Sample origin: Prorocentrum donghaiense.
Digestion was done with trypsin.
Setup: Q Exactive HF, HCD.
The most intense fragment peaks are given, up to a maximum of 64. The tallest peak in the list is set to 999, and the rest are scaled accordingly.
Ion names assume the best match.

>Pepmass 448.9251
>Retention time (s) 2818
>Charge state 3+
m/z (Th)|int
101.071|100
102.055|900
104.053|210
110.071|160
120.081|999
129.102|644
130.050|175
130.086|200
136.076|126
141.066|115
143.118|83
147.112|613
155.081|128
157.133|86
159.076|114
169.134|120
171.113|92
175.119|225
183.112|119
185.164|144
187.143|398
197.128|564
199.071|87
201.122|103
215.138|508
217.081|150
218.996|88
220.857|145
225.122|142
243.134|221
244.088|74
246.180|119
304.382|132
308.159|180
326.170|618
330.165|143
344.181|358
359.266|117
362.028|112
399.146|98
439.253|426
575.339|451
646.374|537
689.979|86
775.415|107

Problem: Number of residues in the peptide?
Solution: The peptide has 12 residues.

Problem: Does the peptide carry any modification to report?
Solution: Negative.

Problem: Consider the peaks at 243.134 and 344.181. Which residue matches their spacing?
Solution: Taking the difference yields 101.047, in agreement with threonine (T), residue mass 101.048.

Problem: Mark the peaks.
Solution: 147.112 (y1); 246.180 (y2); 359.266 (y3); 575.339 (y5); 646.374 (y6); 775.415 (y7); 243.134 (b2); 344.181 (b3); 129.102 (y1-H2O); 130.086 (y1-NH3); 225.122 (b2-H2O); 326.170 (b3-H2O); 439.253 (b4-H2O); 102.055 (a1); 215.138 (a2); 141.066 (internal AS-H2O); 159.076 (internal AS); 199.071 (internal SE-H2O); 217.081 (internal SE); 330.165 (internal SEL)

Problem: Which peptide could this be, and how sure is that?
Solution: ELTLLEASELVK (confidence 99%)

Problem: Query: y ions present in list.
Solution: y1, y2, y3, y5, y6 and y7.

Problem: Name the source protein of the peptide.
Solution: Uncharacterized protein (PCOR1329_LOCUS930, A0ABN9PD37, Prorocentrum cordatum), residues 77 to 88.

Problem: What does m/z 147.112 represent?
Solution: The identity of the m/z 147.112 peak is y1: the last residue (K), charge 1+.